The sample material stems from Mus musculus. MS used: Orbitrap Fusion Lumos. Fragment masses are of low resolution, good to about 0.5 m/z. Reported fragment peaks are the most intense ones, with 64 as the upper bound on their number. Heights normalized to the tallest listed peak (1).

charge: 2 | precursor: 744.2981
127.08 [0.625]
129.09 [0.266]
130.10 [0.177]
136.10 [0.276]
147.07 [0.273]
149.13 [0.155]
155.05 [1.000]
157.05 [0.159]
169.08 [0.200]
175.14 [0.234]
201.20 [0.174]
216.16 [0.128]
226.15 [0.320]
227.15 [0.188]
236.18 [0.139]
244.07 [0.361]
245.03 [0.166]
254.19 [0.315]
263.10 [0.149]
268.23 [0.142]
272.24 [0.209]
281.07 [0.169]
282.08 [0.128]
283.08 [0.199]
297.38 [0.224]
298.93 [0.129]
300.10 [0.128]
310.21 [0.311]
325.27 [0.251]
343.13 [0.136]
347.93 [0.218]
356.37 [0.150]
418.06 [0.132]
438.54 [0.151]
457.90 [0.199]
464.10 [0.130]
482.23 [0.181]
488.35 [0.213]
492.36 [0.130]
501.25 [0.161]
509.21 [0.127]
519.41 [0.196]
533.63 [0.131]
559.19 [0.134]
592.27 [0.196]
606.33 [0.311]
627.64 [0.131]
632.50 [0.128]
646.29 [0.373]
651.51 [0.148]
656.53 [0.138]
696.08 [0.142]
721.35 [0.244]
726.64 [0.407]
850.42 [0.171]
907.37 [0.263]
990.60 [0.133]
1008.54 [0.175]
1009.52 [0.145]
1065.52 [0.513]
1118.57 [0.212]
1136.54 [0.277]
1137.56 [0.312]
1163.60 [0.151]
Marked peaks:
y1	147.07
y4	488.35
y11	1163.60
b2	155.05
b3	254.19
b4	325.27
y1-H2O	129.09
y2-H3PO4	216.16
y5-H3PO4	519.41
y6-H3PO4	606.33
y7-H3PO4	721.35
y8-H3PO4	850.42
y9-H3PO4	907.37
y10-H3PO4	1008.54
y11-H3PO4	1065.52
y12-H3PO4	1136.54
b3-H2O	236.18
a2	127.08
a3	226.15
Top hit: GPVAGTGEDSESSS(ph)K [less likely]; or GPVAGTGEDSES(ph)SSK [less likely]; or GPVAGTGEDSESS(ph)SK [less likely]
The doubt is over which residue is modified.